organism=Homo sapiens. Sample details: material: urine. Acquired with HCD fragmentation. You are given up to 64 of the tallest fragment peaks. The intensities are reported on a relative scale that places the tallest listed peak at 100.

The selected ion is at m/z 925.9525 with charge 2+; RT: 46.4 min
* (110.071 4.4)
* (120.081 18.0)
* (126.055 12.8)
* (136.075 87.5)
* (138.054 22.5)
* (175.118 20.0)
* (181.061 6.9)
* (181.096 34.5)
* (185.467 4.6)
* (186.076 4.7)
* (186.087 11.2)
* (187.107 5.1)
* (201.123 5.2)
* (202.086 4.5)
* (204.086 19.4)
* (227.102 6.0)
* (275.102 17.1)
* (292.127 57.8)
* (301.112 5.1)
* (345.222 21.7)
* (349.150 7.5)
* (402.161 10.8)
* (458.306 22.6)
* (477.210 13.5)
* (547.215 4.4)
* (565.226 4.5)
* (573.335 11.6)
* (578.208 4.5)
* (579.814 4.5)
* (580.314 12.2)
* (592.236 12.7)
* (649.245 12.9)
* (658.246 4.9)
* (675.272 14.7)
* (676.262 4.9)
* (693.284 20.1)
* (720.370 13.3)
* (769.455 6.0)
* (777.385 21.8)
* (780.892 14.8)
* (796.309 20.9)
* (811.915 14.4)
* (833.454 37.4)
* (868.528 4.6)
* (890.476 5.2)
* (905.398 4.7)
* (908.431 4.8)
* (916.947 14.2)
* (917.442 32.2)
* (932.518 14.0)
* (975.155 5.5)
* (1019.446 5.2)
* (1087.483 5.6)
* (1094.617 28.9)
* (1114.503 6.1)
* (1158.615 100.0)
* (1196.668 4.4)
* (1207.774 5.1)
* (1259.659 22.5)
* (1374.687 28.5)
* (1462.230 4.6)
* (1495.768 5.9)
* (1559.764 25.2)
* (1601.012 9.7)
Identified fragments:
y1 +R	175.12
y3 +GL	345.22
y4 +I	458.31
y5 +D	573.34
y6 +M[Oxidation]	720.37
y7 +L	833.45
y8 +V	932.52
y10 +PE	1158.62
y10(2+)	579.81
y11 +T	1259.66
y12 +D	1374.69
y14 +GQ	1559.76
b2 +YQ	292.13
b3 +G	349.15
b4 +Q	477.21
b5 +D	592.24
b6 +T	693.28
y7-64	769.46
y8-64	868.53
y10-64	1094.62
y14-64	1495.77
b2-17	275.10
b6-18	675.27
b6-17	676.26
b10-17	1114.50
prec-18(2+)	916.95
prec-17(2+)	917.44
int QG	186.09
int PE	227.10
int GQD	301.11
int GQDT	402.16
Imm-Y	136.08
First choice: YQGQDTPEVLM[Oxidation]DIGLR, probability 0.99
Modified residues: oxidation on M11 | Calculated mass: 1849.8880 Da | Mass error: +1.3 ppm | Share of listed intensity explained: 69% | Cleavages seen: 12 of 15 | From protein: Tyrosine-protein kinase receptor UFO (AXL, P30530) | Neutral mass: 1849.890 Da | Order not shown by the fragments: Y1-Q2, P7-E8, G14-L15